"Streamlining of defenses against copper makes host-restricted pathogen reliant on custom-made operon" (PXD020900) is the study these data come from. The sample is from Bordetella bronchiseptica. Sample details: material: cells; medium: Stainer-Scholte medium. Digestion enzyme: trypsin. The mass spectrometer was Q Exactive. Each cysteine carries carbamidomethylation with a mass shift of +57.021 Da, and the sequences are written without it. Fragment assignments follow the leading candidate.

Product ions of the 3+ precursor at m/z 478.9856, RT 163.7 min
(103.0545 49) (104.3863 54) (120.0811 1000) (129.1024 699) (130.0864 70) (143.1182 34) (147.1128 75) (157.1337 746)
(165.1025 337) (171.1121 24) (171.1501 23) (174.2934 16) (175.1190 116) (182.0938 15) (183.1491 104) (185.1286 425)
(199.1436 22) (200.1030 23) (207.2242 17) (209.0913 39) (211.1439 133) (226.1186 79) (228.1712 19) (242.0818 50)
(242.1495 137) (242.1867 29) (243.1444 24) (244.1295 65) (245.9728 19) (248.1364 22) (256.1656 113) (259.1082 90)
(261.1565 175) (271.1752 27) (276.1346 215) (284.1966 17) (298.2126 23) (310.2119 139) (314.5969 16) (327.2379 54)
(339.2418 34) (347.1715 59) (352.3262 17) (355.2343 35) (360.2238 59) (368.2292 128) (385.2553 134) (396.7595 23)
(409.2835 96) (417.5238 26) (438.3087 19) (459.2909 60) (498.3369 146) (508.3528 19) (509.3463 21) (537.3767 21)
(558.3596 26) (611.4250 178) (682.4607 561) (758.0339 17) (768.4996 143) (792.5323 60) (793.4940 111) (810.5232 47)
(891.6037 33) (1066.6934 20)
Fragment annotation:
| m/z | ion |
|---|---|
| 147.1128 | y1+ +K |
| 261.1565 | y2+ +N |
| 360.2238 | y3+ +V |
| 459.2909 | y4+ +V |
| 558.3596 | y5+ +V |
| 768.4996 | y7+ +PI |
| 1066.6934 | y10+ +GLK |
| 682.4607 | y13++ +LAL |
| 185.1286 | b2+ +AL |
| 256.1656 | b3+ +A |
| 129.1024 | y1-H2O+ |
| 130.0864 | y1-NH3+ |
| 243.1444 | y2-H2O+ |
| 244.1295 | y2-NH3+ |
| 271.1752 | y5-NH3++ |
| 157.1337 | a2+ |
| 228.1712 | a3+ |
| 242.1495 | int. ALG |
| 284.1966 | int. LGL |
| 298.2126 | int. LAL |
| 310.2119 | int. PIV |
| 339.2418 | int. LKP |
| 355.2343 | int. LALG |
| 409.2835 | int. PIVV |
| 438.3087 | int. KPIV |
| 508.3528 | int. PIVVV |
Interpretation: ALALGLKPIVVVNK
Probability correct: 99%
Lower-ranked matches: nothing close
Modified residues: none
Elemental formula: C68H123N17O16
Precursor mass error: +1.1 ppm
Matched intensity: 52%
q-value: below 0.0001
Stretches of unproven order: G5-K7, P8-I9